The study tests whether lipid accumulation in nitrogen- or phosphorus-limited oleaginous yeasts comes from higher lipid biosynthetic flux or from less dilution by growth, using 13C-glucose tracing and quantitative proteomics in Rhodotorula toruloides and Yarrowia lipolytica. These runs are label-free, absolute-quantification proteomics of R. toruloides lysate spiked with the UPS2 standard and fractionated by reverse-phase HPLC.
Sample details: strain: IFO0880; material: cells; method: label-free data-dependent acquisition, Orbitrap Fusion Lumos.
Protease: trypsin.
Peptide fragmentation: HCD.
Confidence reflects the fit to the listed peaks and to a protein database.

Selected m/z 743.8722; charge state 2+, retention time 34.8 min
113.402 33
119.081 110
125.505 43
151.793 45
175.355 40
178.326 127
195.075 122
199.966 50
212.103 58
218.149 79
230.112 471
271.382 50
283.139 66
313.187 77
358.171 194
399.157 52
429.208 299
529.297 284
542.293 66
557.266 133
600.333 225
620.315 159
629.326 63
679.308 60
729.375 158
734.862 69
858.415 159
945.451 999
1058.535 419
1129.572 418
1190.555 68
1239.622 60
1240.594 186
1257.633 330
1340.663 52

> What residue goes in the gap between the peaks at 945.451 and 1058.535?
It works out to 113.084, which fits leucine or isoleucine (L/I) (residue mass 113.084).

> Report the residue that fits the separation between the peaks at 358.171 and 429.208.
The residue mass of alanine (A) is 71.037, which matches the gap of 71.037.

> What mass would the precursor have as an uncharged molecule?
(m/z − 1.00728) × 2 = 1485.730 Da.

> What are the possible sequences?
TQQAISEEAPDVAK
How sure: almost certain

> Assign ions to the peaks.
218.15: y2, 529.30: y5, 600.33: y6, 729.38: y7, 858.42: y8, 945.45: y9, 1058.54: y10, 1129.57: y11, 1257.63: y12, 230.11: b2, 358.17: b3, 429.21: b4, 542.29: b5, 629.33: b6, 1239.62: y12-H2O, 1240.59: y12-NH3, 620.32: y12-H2O^2, 212.10: b2-H2O, 734.86: parent-H2O^2, 313.19: int. QAI

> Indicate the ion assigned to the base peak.
m/z 945.451 is due to y9, that is, the last 9 residues (SEEAPDVAK), charge 1+.